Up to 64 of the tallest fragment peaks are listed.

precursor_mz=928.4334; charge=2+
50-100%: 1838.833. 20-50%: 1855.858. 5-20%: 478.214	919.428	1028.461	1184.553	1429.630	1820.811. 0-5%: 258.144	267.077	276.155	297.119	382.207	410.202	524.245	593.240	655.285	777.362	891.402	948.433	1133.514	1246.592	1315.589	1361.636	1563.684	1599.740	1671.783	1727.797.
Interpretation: QGAGLNMGVHNALDSDEK, probability 99%
Elemental formula: C75H122N24O29S | Monoisotopic mass: 1854.8530 Da | Precursor mass error: -0.4 ppm | Matched intensity: 48% | Backbone bonds with an ion: 11 of 17 | Protein: Unconventional myosin-Ig (Myo1g, Q5SUA5)
Peak labels:
1855.858: parent
919.428: parent-H2O²⁺
1184.553: y_11
1028.461: y_9
1429.630: y_13
478.214: y_4
1315.589: y_12
276.155: y_2
1563.684: b_16-NH3
891.402: y_8
1599.740: y_15
593.240: y_5
655.285: b_7-NH3
524.245: b_6-NH3
258.144: y_2-H2O
297.119: b_4-NH3
1727.797: y_17
777.362: y_7
1246.592: b_13-NH3
948.433: b_10-NH3
410.202: b_5-NH3
1133.514: b_12-NH3

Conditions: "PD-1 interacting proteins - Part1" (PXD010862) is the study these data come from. The sample material stems from Mus musculus. The sample: material: CD4+ effector T cells; extract: Strep-Tactin affinity purification of PD-1 complexes. Proteins were cut into peptides with trypsin. Source instrument: Orbitrap Fusion Lumos. The software merged each recognised isotope cluster into one peak at charge 1.